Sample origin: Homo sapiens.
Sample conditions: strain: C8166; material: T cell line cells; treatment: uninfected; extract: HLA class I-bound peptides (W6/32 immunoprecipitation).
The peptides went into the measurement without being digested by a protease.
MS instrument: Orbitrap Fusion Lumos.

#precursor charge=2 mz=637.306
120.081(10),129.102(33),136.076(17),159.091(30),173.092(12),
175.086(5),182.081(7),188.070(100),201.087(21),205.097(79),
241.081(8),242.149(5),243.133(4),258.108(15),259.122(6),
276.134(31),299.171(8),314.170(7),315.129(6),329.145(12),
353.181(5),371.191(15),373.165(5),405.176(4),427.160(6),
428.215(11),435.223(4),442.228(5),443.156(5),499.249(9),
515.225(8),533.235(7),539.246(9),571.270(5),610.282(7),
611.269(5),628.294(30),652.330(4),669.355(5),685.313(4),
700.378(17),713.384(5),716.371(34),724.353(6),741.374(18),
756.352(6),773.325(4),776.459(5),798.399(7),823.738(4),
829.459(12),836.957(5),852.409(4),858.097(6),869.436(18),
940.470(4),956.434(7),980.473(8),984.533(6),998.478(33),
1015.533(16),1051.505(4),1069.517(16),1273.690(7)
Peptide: AEIGQEIQEAW
Estimated confidence: secure, 99%
Calculated mass: 1272.5986 Da
Cleavages seen: 9 of 10
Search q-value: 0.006
Protein's organism: Homo sapiens
Measured neutral mass: 1272.597 Da
Marked peaks:
imm W	159.091
a2	173.092
b2	201.087
y1	205.097
internal IQ	242.149
internal EI	243.133
internal QE	258.108
y2	276.134
internal IGQ	299.171
b3	314.170
internal GQE	315.129
internal QEA	329.145
b4-H2O	353.181
b4	371.191
y3	405.176
internal EIGQ	428.215
internal IQEA	442.228
b5	499.249
y4-H2O	515.225
y4	533.235
b6-H2O	610.282
b6-NH3	611.269
b6	628.294
a7	713.384
b7-NH3	724.353
b7	741.374
b8-NH3	852.409
b8	869.436
b9-H2O	980.473
b9	998.478
b10-H2O	1051.505
b10	1069.517